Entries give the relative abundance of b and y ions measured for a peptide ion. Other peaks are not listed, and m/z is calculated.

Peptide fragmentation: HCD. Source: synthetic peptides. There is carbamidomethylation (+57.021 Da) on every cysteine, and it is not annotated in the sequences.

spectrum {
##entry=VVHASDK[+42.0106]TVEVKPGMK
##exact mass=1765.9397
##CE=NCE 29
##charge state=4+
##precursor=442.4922
peak_mz,Abundance,Ion
147.113,380,y1
199.144,50,b2
216.617,90,y4++
278.153,40,y2
330.199,100,y6++
335.175,80,y3
336.203,270,b3
390.206,90,b7++
394.720,130,y7++
407.240,180,b4
432.228,1000,y4
444.255,220,y8++
494.272,140,b5
494.778,180,y9++
523.608,40,y14+++
556.631,40,y15+++
560.323,250,y5
609.299,200,b6
659.391,310,y6
716.379,40,y13++
779.405,130,b7
788.433,480,y7
880.452,40,b8
887.502,110,y8
988.550,40,y9
}

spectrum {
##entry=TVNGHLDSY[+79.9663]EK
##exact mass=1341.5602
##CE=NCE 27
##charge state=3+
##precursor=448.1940
peak_mz,Abundance,Ion
147.113,60,y1
201.123,140,b2
276.155,20,y2
486.197,340,y7++
509.247,40,b5
514.708,160,y8++
519.185,20,y3
571.729,1000,y9++
606.217,100,y4
621.264,210,y10++
721.244,180,y5
834.328,190,y6
971.387,20,y7
1028.408,10,y8
}

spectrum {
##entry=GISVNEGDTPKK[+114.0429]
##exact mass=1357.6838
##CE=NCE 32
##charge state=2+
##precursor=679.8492
peak_mz,Abundance,Ion
171.113,320,b2
258.145,380,b3
261.156,210,y1
389.251,160,y2
486.303,1000,y3
501.746,50,y8++
587.351,340,y4
702.378,180,y5
759.400,750,y6
888.442,480,y7
1002.485,890,y8
1101.553,120,y9
1188.585,310,y10
}